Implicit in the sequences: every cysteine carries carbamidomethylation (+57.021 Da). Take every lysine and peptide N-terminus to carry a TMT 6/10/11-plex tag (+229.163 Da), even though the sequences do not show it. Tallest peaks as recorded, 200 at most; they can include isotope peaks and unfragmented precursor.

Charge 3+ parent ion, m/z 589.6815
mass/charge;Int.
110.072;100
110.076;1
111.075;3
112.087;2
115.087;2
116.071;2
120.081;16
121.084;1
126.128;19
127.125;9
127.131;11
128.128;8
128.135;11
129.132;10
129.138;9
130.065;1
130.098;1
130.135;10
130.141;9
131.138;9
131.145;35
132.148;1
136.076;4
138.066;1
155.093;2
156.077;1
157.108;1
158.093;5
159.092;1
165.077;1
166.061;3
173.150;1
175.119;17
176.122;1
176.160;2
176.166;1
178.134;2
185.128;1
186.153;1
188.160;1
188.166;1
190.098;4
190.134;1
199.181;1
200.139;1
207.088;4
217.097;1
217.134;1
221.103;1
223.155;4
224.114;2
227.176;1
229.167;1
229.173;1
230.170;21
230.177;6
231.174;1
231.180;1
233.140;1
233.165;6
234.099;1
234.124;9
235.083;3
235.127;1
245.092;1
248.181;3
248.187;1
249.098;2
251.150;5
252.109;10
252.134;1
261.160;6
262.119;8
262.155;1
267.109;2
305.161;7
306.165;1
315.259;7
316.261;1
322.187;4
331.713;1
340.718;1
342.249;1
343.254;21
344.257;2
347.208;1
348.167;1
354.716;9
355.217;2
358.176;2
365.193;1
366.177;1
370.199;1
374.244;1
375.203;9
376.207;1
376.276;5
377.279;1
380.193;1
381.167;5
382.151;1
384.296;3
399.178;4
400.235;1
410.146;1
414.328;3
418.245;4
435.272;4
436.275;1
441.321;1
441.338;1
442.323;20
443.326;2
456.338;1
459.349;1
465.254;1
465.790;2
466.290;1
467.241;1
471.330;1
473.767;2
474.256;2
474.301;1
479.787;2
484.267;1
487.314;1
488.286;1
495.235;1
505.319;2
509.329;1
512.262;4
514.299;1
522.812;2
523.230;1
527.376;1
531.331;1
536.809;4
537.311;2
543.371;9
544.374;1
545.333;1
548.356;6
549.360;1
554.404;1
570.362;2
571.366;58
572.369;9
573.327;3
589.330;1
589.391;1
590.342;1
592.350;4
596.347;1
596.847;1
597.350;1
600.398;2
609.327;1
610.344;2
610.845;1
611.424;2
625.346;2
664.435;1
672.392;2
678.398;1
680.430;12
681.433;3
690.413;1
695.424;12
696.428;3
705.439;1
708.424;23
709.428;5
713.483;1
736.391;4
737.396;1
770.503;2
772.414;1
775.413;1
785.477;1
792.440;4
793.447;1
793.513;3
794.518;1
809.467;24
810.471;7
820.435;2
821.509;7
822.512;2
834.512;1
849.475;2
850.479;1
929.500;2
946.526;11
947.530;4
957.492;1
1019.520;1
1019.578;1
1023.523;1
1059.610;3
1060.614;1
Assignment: LVEHLHNFILFR (prob. 99%)
Theoretical neutral mass: 1766.0194 Da
Mass error: +1.8 ppm
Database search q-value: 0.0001
From protein: ATP-binding cassette sub-family D member 3 (ABCD3, P28288)
Protein positions: 299-310
Taxon: Homo sapiens
Peak annotations: Imm-H = 110.07 | Imm-H M+1 = 111.08 | Imm-R-NH3 = 112.09 | Imm-F = 120.08 | Imm-F M+1 = 121.08 | reporter ion = 126.13 | reporter ion = 127.13 | reporter ion = 127.13 | reporter ion = 128.13 | reporter ion = 128.14 | reporter ion = 129.13 | reporter ion = 129.14 | reporter ion = 130.14 | reporter ion = 130.14 | reporter ion = 131.14 | reporter ion = 131.15 | reporter ion M+1 = 132.15 | y(1)-H2O = 157.11 | y(1)-NH3 = 158.09 | y(1) = 175.12 | y(1) M+1 = 176.12 | int(IL-CO) = 199.18 | int(HL-CO) = 223.16 | int(HN-CO) = 224.11 | int(IL) = 227.18 | cleaved tag = 230.17 | cleaved tag M+1 = 231.17 | int(FI-CO) = 233.17 | int(NF-CO) = 234.12 | int(NF-CO) M+1 = 235.13 | int(EH-H2O) = 249.10 | int(HL) = 251.15 | int(HN) = 252.11 | int(FI) = 261.16 | int(NF) = 262.12 | int(EH) = 267.11 | y(2)-NH3 = 305.16 | y(2)-NH3 M+1 = 306.17 | a(1) = 315.26 | a(1) M+1 = 316.26 | y(2) = 322.19 | b(1) = 343.25 | b(1) M+1 = 344.26 | int(VEH-H2O) = 348.17 | b(4)^2 = 354.72 | b(4)^2 M+1 = 355.22 | int(LHN) = 365.19 | int(VEH) = 366.18 | int(FIL) = 374.24 | int(NFI) = 375.20 | int(NFI) M+1 = 376.21 | int(EHL) = 380.19 | int(HNF) = 399.18 | a(2) = 414.33 | y(3)-NH3 = 418.25 | y(3) = 435.27 | y(3) M+1 = 436.28 | b(2) = 442.32 | b(2) M+1 = 443.33 | y(7)-NH3^2 = 465.25 | y(7)^2 = 473.77 | b(6)^2 = 479.79 | int(NFIL) = 488.29 | int(LHNF) = 512.26 | y(4)-NH3 = 531.33 | b(7)^2 = 536.81 | b(7)^2 M+1 = 537.31 | a(3) = 543.37 | a(3) M+1 = 544.37 | y(4) = 548.36 | y(4) M+1 = 549.36 | b(3) = 571.37 | b(3) M+1 = 572.37 | b(8)^2 = 610.34 | b(8)^2 M+1 = 610.85 | y(5)-NH3 = 678.40 | a(4) = 680.43 | a(4) M+1 = 681.43 | b(4)-H2O = 690.41 | y(5) = 695.42 | y(5) M+1 = 696.43 | b(4) = 708.42 | b(4) M+1 = 709.43 | y(6)-NH3 = 792.44 | y(6)-NH3 M+1 = 793.45 | a(5) = 793.51 | a(5) M+1 = 794.52 | y(6) = 809.47 | y(6) M+1 = 810.47 | b(5) = 821.51 | b(5) M+1 = 822.51 | y(7)-NH3 = 929.50 | y(7) = 946.53 | y(7) M+1 = 947.53 | y(8) = 1059.61 | y(8) M+1 = 1060.61

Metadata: This sample is of Homo sapiens origin. Experimental condition: run type: fraction series; material: cells; fraction: 8. Digestion protease: trypsin. For these measurements the instrument was Q Exactive HF and fragmentation was done by HCD.